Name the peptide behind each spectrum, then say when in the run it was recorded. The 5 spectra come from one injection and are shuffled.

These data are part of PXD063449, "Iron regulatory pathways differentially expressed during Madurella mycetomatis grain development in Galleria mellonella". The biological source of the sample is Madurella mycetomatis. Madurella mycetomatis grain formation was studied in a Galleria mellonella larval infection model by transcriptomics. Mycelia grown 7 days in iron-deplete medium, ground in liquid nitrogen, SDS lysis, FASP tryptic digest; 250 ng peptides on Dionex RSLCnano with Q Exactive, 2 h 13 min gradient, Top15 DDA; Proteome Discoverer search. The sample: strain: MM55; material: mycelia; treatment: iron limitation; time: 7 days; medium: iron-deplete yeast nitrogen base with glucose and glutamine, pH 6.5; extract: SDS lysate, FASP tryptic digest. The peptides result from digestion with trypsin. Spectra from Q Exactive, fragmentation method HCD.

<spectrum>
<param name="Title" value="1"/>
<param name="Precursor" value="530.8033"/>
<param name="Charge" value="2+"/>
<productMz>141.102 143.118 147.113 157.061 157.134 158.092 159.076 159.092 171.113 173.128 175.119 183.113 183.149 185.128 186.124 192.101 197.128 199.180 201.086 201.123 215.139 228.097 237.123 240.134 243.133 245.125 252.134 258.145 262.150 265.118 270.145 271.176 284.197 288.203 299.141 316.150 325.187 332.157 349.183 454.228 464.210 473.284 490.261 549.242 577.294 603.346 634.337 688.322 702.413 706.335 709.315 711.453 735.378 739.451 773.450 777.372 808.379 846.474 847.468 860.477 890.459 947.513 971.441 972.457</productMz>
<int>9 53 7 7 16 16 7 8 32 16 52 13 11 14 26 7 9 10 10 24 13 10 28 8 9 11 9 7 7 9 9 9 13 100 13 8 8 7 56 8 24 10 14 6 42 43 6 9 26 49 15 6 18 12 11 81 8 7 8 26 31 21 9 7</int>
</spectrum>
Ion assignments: 288.203 is y2; 175.119 is y1; 603.346 is y5; 702.413 is y6; 860.477 is y8; 201.123 is b2; 947.513 is y9; 173.128 is a2; 158.092 is y1-NH3; 490.261 is y4; 183.113 is b2-H2O; 773.450 is y7; 271.176 is y2-NH3; 270.145 is b3-H2O; 316.150 is int. LSD; 240.134 is int. SAV-H2O; 258.145 is int. SAV
Call: LSSAVLSDLR
Probability: 0.99
Lower-ranked matches: none found
Probably mixed in: GILAEIDSSR (2+), giving 171.113 is b2; 262.150 is y2; 284.197 is b3; 349.183 is y3; 464.210 is y4; 577.294 is y5; 706.335 is y6; 777.372 is y7; 890.459 is y8
Eluted at 41.2 min

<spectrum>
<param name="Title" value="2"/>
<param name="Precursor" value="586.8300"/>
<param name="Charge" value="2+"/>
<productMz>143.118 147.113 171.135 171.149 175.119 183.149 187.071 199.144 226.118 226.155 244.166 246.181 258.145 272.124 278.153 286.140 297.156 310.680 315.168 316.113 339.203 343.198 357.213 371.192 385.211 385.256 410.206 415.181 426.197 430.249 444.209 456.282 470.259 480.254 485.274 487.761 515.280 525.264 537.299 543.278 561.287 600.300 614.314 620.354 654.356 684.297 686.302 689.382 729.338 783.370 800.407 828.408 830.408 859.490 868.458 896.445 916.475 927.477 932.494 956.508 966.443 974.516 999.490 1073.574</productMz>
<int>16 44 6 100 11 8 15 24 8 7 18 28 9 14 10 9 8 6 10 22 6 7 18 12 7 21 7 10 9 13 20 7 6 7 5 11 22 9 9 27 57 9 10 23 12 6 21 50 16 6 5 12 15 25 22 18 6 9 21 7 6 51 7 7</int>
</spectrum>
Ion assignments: 171.149 is a2; 561.287 is y5; 974.516 is y9; 689.382 is y6; 147.113 is y1; 246.181 is y2; 543.278 is y5-H2O; 859.490 is y8; 199.144 is b2; 316.113 is int. GEE; 444.209 is int. KGEE; 357.213 is y3-H2O; 187.071 is int. GE; 272.124 is int. VDG; 430.249 is y8²⁺; 371.192 is b4; 487.761 is y9²⁺; 415.181 is int. GEEV; 315.168 is int. KGE; 286.140 is int. DGI; 927.477 is b9; 537.299 is y10²⁺; 297.156 is int. KGE-H2O; 343.198 is a4; 956.508 is y9-H2O; 385.211 is int. VDGI
Call: VVDGIKGEEVK
Probability: 0.99
Lower-ranked matches: none found
Eluted at 20.3 min

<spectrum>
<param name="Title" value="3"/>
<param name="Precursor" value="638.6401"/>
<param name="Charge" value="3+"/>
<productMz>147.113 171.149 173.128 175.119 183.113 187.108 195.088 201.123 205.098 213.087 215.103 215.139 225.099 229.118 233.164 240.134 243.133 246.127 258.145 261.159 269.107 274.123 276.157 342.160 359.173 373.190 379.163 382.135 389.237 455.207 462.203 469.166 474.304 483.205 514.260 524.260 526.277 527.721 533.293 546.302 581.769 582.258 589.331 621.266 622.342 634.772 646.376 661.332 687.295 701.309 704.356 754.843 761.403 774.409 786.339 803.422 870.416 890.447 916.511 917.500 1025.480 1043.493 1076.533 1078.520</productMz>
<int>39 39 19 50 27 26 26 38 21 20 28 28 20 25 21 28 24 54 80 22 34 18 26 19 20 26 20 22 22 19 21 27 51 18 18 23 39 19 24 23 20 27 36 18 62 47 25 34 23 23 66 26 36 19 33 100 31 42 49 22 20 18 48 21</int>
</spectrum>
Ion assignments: 258.145 is y2-H2O; 634.772 is b11²⁺; 890.447 is y8; 147.113 is y1; 761.403 is y7; 215.103 is b2; 469.166 is int. SHED; 276.157 is y2; 187.108 is a2; 646.376 is y6; 533.293 is y5; 687.295 is b6; 389.237 is y3; 382.135 is int. HED; 455.207 is a4; 483.205 is b4; 514.260 is y9²⁺
Call: VDMHGFLSHEDLGSIEK
Probability: 0.99
Lower-ranked matches: none found
Eluted at 46.9 min

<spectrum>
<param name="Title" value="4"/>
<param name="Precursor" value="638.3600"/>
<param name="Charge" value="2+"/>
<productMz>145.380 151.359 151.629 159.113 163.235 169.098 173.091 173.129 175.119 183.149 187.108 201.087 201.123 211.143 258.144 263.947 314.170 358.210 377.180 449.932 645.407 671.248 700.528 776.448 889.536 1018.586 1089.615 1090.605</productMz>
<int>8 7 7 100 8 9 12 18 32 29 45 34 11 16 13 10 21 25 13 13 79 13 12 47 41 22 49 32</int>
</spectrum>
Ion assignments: 159.113 is a2; 645.407 is y5; 1089.615 is y9; 776.448 is y6; 187.108 is b2; 889.536 is y7; 201.087 is int. AE; 175.119 is y1; 183.149 is int. PI-CO; 358.210 is int. PIF; 314.170 is int. AEI; 211.143 is int. PI; 258.144 is b3; 173.091 is int. AE-CO; 169.098 is b2-H2O
Call: SVAEIMPIFLR
Probability: 0.99
Lower-ranked matches: none found
Eluted at 76.3 min

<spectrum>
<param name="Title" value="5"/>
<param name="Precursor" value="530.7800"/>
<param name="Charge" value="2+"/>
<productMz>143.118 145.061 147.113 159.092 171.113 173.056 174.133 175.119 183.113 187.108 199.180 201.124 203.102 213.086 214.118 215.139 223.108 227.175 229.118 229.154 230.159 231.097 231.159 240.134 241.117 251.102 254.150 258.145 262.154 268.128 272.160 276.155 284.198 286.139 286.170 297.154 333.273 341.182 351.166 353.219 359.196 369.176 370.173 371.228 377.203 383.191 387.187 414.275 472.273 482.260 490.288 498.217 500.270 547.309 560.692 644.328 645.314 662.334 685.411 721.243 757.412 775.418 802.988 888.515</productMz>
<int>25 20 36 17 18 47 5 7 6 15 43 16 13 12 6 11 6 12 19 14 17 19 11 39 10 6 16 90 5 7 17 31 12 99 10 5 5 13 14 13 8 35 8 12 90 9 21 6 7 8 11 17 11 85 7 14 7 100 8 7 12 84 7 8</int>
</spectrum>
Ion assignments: 662.334 is y6; 286.139 is b3; 377.203 is y3; 258.145 is a3; 547.309 is y5; 775.418 is y7; 173.056 is b2; 199.180 is int. LL-CO; 147.113 is y1; 276.155 is y2; 143.118 is int. GL-CO; 387.187 is int. DGLT; 145.061 is a2; 229.118 is int. LD; 231.097 is int. TE; 171.113 is int. GL; 272.160 is int. GLT; 201.124 is int. LD-CO; 254.150 is int. GLT-H2O; 644.328 is y6-H2O; 203.102 is int. TE-CO; 284.198 is int. GLL; 227.175 is int. LL; 757.412 is y7-H2O; 213.086 is int. TE-H2O; 215.139 is int. LT; 490.288 is y4; 888.515 is y8; 359.196 is y3-H2O; 268.128 is b3-H2O; 645.314 is y6-NH3; 472.273 is y4-H2O
Call: DGLLDGLTEK
Probability: 0.99
Lower-ranked matches: none found
Eluted at 54.3 min